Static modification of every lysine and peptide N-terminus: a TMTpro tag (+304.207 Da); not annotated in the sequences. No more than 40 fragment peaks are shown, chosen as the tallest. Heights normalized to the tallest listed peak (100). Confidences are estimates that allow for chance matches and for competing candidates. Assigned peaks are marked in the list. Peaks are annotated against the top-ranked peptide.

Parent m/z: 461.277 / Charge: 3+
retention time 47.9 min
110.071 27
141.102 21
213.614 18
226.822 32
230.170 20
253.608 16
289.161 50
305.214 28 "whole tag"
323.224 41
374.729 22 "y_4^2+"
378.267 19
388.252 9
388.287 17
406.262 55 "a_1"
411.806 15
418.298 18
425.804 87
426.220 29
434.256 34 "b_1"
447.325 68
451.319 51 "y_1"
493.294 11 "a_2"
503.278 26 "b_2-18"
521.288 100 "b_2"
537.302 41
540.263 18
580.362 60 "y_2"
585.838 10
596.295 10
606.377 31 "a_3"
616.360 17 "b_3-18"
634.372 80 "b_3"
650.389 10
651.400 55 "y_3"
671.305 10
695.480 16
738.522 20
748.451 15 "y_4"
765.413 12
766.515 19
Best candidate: ESLPAEK
Match confidence: secure
Other contenders: none found
PTMs: only the fixed ones
Molecular formula: C49[13C]14H106N10[15N]4O19
Explained intensity: 47%
Bonds covered: 6 of 6
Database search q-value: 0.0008
Neutral mass: 1380.809 Da
Residues the ladder does not order: none

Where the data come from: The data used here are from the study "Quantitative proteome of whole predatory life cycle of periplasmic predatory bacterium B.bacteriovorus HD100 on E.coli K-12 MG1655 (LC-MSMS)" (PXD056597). Source organism: Bdellovibrio bacteriovorus HD100. The sample: strain: HD100 and K-12 MG1655; material: cell pellet; genotype: wild type; medium: Ca/HEPES buffer. The peptides result from digestion with trypsin. Run on Orbitrap Fusion Lumos.